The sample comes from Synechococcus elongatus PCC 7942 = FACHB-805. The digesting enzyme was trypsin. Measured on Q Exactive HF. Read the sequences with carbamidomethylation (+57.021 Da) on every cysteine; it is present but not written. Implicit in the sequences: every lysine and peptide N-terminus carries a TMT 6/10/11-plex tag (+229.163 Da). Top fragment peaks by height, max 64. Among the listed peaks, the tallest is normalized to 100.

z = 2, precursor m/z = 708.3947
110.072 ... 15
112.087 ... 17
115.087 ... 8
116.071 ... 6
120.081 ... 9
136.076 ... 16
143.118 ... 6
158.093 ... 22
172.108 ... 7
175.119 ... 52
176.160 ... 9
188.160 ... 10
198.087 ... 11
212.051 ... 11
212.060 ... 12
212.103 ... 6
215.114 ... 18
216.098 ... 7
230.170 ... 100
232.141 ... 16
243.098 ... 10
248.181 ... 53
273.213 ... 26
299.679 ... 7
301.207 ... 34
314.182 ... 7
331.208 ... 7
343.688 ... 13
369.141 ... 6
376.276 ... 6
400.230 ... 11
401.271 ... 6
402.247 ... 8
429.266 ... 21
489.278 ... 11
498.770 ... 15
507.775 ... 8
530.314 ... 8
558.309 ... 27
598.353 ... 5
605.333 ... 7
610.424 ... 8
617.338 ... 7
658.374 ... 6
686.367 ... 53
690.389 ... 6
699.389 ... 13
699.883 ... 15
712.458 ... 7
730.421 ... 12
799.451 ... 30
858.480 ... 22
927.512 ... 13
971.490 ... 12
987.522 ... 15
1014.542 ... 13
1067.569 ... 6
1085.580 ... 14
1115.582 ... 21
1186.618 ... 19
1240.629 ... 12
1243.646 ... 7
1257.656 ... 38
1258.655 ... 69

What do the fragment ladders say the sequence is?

Precursor record: m/z 708.3947 | charge 2+ | neutral mass 1414.775 Da.

Starting from water plus a proton (19.018), the y series reads from the C-terminus:
y1 175.119: +156.101 = R
y2 232.141: +57.022 = G
y3 331.208: +99.067 = V
y4 402.247: +71.039 = A
y5 489.278: +87.031 = S
y6 617.338: +128.060 = Q
y7 730.421: +113.083 = L/I
y8 858.480: +128.059 = Q
y9 987.522: +129.042 = E
y10 1115.582: +128.060 = Q
Gap from the last y ion to MH+: 300.20 = A with the terminal +229.16

Stepping through the b ions from the N-terminus, beginning from a proton (1.007):
b1 301.207: +300.200 = A with the terminal +229.16
b2 429.266: +128.059 = Q
b3 558.309: +129.043 = E
b4 686.367: +128.058 = Q
b5 799.451: +113.084 = L/I
b6 927.512: +128.061 = Q
b7 1014.542: +87.030 = S
b8 1085.580: +71.038 = A
From: last b ion; to: whole peptide (MH+ - H2O); difference: 312.19 = tentatively R + R

Peptide match AQEQLQSAVGR; calc. mass 1414.773 Da. The ladders do not distinguish L from I.

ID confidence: very high
Assigned peaks:
175.12 y1+
232.14 y2+
331.21 y3+
402.25 y4+
489.28 y5+
617.34 y6+
730.42 y7+
858.48 y8+
987.52 y9+
1115.58 y10+
301.21 b1+
429.27 b2+
558.31 b3+
686.37 b4+
799.45 b5+
927.51 b6+
1014.54 b7+
1085.58 b8+
158.09 y1-NH3+
215.11 y2-NH3+
314.18 y3-NH3+
1067.57 b8-H2O+
273.21 a1+
401.27 a2+
530.31 a3+
658.37 a4+
699.39 parent-H2O++
699.88 parent-NH3++
198.09 int QS-H2O
216.10 int QS
112.09 immonium R-NH3
230.17 intact tag